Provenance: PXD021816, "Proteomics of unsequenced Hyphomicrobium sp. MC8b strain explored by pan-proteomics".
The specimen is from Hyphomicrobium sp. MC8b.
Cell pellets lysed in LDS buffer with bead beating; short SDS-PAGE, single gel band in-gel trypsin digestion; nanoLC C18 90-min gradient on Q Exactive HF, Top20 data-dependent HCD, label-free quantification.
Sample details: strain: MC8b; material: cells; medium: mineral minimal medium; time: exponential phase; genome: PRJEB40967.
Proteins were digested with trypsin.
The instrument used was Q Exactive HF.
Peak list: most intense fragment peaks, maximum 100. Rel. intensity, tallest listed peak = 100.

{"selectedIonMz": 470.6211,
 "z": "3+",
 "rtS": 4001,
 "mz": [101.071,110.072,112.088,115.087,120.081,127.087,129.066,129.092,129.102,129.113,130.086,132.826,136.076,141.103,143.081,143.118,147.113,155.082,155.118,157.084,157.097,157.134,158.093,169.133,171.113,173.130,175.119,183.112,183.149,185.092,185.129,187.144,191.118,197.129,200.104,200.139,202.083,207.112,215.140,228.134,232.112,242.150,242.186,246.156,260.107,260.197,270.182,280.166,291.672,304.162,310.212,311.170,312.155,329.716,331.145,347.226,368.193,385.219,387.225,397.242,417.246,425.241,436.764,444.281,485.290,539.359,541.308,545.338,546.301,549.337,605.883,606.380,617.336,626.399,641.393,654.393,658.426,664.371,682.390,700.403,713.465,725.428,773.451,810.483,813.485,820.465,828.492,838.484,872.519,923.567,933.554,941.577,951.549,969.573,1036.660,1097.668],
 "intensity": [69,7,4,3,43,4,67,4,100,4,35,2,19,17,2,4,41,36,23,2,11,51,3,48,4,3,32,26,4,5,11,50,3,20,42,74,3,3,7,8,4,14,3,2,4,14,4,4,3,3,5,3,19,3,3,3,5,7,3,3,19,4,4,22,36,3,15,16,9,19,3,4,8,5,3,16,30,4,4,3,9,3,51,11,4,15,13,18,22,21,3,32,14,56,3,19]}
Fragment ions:
101.071  a2
112.088  R-NH3 immonium
129.066  b2
129.102  y1-H2O
129.113  R immonium
130.086  y1-NH3
147.113  y1
200.104  b3
242.150  internal-ALG
242.186  y2-H2O
260.197  y2
270.182  y5-H2O++
347.226  y3
385.219  internal-LDR
444.281  y4
539.359  y5-H2O
549.337  y10++
605.883  y11++
606.380  y11++ M+1
641.393  y12++
713.465  y6
810.483  y7-H2O
828.492  y7
923.567  y8-H2O
941.577  y8
1097.668  y10
Best candidate: GAALGVLDRLPSLK 99%
Mods: none | Theoretical neutral mass: 1408.8402 Da | Share of listed intensity explained: 37% | Backbone bonds with an ion: 10 of 13 | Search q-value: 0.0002
Probably mixed in: NITLPVDLKLER/3 at m/z 470.95, with y1 175.119, b2 228.134, y2 304.162, y3 417.246, y4 545.338, y5 658.426, y6 773.451, y7 872.519, y8 969.573